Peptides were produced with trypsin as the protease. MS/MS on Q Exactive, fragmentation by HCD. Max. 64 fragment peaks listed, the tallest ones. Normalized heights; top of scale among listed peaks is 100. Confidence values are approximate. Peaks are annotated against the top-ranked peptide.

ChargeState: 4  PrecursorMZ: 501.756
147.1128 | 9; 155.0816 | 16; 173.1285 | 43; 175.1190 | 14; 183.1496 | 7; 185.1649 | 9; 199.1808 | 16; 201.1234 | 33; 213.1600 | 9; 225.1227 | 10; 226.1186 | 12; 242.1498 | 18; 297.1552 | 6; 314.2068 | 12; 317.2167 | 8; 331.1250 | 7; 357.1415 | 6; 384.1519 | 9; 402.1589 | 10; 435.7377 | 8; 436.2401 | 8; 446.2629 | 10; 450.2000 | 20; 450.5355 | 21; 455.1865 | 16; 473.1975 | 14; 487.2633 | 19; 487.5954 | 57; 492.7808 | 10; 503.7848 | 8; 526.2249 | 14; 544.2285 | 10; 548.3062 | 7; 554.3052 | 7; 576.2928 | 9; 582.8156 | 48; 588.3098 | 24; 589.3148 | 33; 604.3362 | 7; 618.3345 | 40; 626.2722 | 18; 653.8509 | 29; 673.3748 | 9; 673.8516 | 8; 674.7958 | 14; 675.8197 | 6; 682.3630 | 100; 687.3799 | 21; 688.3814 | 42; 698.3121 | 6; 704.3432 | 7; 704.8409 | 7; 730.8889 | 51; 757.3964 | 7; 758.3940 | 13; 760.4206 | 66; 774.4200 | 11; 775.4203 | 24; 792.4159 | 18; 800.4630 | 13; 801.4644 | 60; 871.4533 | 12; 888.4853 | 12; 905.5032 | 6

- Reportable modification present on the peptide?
  No, there is none to report.

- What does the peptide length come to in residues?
  The peptide has 21 residues.

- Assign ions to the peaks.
  y1 (175.1190) | y8(2+) (503.7848) | y9(2+) (554.3052) | y10(2+) (582.8156) | y11(2+) (618.3345) | y12(2+) (653.8509) | y12(3+) (436.2401) | y13(2+) (682.3630) | y14(2+) (730.8889) | y14(3+) (487.5954) | b4 (331.1250) | b5 (402.1589) | b6 (473.1975) | b9 (698.3121) | y4-NH3 (548.3062) | y13-NH3(2+) (673.8516) | y15-H2O(2+) (757.3964) | b5-H2O (384.1519) | b6-H2O (455.1865) | b7-H2O (526.2249) | int. APG (226.1186) | int. AAPG (297.1552)

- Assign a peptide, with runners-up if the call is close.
  TGGDAAAPGAAGTQAELPHRR - secure

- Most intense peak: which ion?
  The ion y13(2+) accounts for m/z 682.3630: the last 13 residues (GAAGTQAELPHRR), charge 2+.

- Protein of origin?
  Protein ERGIC-53 (Lman1, Q9D0F3), residues 33 to 53.